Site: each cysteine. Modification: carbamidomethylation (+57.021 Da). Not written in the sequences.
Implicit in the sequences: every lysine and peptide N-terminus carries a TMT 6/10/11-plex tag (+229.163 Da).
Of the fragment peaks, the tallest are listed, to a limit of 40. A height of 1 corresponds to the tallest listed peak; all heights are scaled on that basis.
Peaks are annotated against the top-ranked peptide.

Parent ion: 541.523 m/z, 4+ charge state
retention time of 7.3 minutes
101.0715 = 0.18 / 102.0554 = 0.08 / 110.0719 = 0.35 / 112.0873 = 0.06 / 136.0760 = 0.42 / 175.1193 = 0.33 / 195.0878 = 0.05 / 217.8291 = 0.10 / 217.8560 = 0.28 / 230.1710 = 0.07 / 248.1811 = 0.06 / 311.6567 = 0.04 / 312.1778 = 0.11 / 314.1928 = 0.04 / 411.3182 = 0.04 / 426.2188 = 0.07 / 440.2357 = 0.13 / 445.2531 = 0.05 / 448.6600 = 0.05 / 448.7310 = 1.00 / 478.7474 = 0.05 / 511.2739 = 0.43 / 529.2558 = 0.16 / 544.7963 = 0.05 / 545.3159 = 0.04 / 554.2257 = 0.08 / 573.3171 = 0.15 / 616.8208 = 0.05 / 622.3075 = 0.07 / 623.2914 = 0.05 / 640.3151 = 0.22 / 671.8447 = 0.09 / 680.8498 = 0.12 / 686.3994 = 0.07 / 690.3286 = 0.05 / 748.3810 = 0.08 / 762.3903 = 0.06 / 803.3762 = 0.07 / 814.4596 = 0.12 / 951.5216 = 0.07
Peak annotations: {"175.1193": "y1 +R", "312.1778": "y2 +H", "440.2357": "y3 +Q", "511.2739": "y4 +A", "640.3151": "y5 +E", "803.3762": "y6 +Y", "573.3171": "b3 +SQQ", "686.3994": "b4 +L", "814.4596": "b5 +Q", "951.5216": "b6 +H", "544.7963": "b7++ +H", "616.8208": "b9++ +GS", "680.8498": "b10++ +Q", "762.3903": "b11++ +Y", "622.3075": "y5-H2O", "623.2914": "y5-NH3", "311.6567": "y5-H2O++", "671.8447": "b10-H2O++", "545.3159": "a3", "195.0878": "int(HG)", "101.0715": "immonium Q", "102.0554": "immonium E", "110.0719": "immonium H", "112.0873": "immonium R-NH3", "136.0760": "immonium Y", "230.1710": "tag ion"}
Best candidate: SQQLQHHGSQYEAQHR
Assignment confidence: 99%
Chemical formula: C88[13C]4H140N31[15N]O29
Theoretical neutral mass: 2162.0569 Da
Cleavages seen: 12 of 15
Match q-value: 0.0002
Measured neutral mass: 2162.063 Da
Residues whose order the peaks leave open: S1-Q3, G8-S9

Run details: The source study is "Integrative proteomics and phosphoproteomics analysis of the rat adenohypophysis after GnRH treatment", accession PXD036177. Species: Rattus norvegicus. Experimental condition: material: adenohypophysis; multiplexed conditions: negative control and GnRH (gonadorelin) treated. Protein digestion was performed with trypsin. Mass spectrometer Q Exactive HF, fragmentation HCD.